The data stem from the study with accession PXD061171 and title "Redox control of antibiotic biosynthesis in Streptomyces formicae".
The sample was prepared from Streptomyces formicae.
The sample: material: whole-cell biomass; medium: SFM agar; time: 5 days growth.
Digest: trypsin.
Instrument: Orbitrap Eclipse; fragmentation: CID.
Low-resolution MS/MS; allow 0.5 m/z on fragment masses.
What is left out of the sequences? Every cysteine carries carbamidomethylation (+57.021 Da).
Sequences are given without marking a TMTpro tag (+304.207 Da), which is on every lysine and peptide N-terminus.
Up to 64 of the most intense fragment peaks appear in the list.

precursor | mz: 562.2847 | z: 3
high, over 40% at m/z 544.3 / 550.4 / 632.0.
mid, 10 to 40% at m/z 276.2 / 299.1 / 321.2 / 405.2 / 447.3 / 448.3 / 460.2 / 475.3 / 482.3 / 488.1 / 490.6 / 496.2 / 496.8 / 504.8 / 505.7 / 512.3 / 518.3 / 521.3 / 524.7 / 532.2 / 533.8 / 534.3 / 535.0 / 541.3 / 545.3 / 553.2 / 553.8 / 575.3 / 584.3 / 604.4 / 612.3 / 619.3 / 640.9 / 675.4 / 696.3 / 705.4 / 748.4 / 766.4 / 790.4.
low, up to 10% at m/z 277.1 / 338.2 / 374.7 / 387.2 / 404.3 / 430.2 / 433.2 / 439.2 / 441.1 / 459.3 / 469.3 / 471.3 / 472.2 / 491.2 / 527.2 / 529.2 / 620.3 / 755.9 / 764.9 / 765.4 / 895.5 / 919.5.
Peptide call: VAEADEM[Oxidation]TLETR
Match confidence: 99%
Alternatives: none
Mods: oxidation on M7
Formula: C63[13C]7H118N16[15N]2O27S
Error: +0.7 ppm
Matched intensity: 44%
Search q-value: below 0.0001
Taxon: Streptomyces formicae
What each peak is:
276.2 y(2)
405.2 y(3)
518.3 y(4)
619.3 y(5)
766.4 y(6)
895.5 y(7)
448.3 y(7)++
541.3 y(9)++
404.3 b(1)
475.3 b(2)
604.4 b(3)
675.4 b(4)
790.4 b(5)
919.5 b(6)
460.2 b(6)++
533.8 b(7)++
584.3 b(8)++
640.9 b(9)++
705.4 b(10)++
755.9 b(11)++
387.2 y(3)-H2O
374.7 y(6)-H2O++
575.3 b(8)-H2O++
632.0 b(9)-H2O++
447.3 a(2)
620.3 y(5) 13C